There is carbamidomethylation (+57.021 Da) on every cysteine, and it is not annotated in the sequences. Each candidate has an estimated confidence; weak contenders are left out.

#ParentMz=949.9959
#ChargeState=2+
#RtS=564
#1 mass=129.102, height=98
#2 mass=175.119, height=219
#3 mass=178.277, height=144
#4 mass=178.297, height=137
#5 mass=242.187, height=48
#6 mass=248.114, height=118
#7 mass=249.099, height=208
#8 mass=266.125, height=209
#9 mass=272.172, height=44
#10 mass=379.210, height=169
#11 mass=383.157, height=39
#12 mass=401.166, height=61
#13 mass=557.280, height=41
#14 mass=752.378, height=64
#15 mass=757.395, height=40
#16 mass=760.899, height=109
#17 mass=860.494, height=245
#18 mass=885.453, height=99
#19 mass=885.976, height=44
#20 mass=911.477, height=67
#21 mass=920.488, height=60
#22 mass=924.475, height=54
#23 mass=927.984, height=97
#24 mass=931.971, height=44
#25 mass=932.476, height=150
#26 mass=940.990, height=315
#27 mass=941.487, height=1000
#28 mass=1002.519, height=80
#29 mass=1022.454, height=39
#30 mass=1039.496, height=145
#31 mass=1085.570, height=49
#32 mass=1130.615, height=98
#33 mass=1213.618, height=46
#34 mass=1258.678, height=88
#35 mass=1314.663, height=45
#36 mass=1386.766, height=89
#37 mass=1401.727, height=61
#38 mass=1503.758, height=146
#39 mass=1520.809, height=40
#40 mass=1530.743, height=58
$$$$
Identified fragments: 175.119 -> y1 +R; 860.494 -> y8; 1520.809 -> y13; 760.899 -> y13++; 885.976 -> y15++ +HI; 266.125 -> b2 +QH; 379.210 -> b3 +I; 924.475 -> b7; 1039.496 -> b8 +D; 1503.758 -> y13-NH3; 752.378 -> y13-NH3++; 248.114 -> b2-H2O; 249.099 -> b2-NH3; 1022.454 -> b8-NH3; 940.990 -> parent-H2O++; 941.487 -> parent-NH3++
Interpretation: QHIPYREDKNLTGTAR, 90%
Chemical formula: C81H131N27O26
Share of listed intensity explained: 64%
Cleavages seen: 6 of 15
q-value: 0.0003
Protein match: Casein kinase I isoform alpha (Csnk1a1, Q8BK63)
Residues: 171-186
Taxon: Mus musculus
Neutral mass: 1897.977 Da
Stretches of unproven order: P4-E7, K9-A15

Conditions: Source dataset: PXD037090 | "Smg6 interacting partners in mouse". Sample origin: Mus musculus. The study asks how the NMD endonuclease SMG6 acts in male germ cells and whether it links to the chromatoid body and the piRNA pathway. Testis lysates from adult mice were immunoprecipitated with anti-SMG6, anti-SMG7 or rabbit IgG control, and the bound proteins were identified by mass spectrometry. Sample details: material: chromatoid body from testis; genotype: control (Smg6 floxed, Ngn3-Cre negative); extract: DDX4 immunoprecipitation (chromatoid body isolation). Protease used: trypsin. The measurements used LTQ Orbitrap Elite as the mass spectrometer and HCD for fragmentation.